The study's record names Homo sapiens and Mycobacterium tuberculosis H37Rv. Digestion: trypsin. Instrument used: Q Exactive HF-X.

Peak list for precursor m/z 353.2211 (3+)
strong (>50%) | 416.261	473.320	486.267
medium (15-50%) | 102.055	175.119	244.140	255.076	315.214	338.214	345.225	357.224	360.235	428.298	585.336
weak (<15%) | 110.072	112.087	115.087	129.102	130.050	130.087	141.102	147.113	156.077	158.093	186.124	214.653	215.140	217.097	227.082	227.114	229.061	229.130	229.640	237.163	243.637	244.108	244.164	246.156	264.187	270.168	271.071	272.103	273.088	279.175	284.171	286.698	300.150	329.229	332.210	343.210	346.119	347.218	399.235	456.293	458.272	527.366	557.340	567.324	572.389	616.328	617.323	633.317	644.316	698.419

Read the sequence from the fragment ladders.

Taking the precursor at m/z 353.2211 with its charge of 3+, we get a neutral mass of 1056.641 Da.

From the C-terminus, the y series, with water plus one proton (19.018) as its origin:
y1 175.119: +156.101 = R
y2 360.235: +185.116 = K(+57.02)
y3 473.320: +113.085 = L/I
y4 572.389: +99.069 = V
From: last y ion; to: whole peptide (MH+); difference: 485.26 = a stretch that the mass alone does not identify

b ions read from the N-terminal end; the starting point is a proton (1.007):
b2 244.140: +243.133 = a gap that fits D + K, or R + S (order open)
b3 357.224: +113.084 = L/I
b4 486.267: +129.043 = E
b5 585.336: +99.069 = V
b6 698.419: +113.083 = L/I
From the last b ion to the whole peptide (MH+ - H2O): 341.22 = a stretch that the mass alone does not identify

Reading, N- to C-terminus: <243.133>LEVLK[Carbamidomethyl]R (unresolved stretches are given as masses). I and L are not distinguished.

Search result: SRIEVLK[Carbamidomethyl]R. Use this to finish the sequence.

243.133 = SR (calculated 243.133)
Total: 1056.640 Da calculated, 1056.641 Da from the precursor.

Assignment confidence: fairly confident
Assignments:
- imm(E), 102.06
- imm(R-NH3), 112.09
- y1-NH3+, 158.09
- y1+, 175.12
- b2-NH3+, 227.11
- y3++, 237.16
- b4++, 243.64
- b2+, 244.14
- y4++, 286.70
- a3+, 329.23
- y2-NH3+, 343.21
- precursor-H2O+++, 347.22
- b3+, 357.22
- y2+, 360.24
- int. RIE, 399.24
- y3-NH3+, 456.29
- a4+, 458.27
- y3+, 473.32
- b4+, 486.27
- a5+, 557.34
- b5-H2O+, 567.32
- y4+, 572.39
- b5+, 585.34
- b6+, 698.42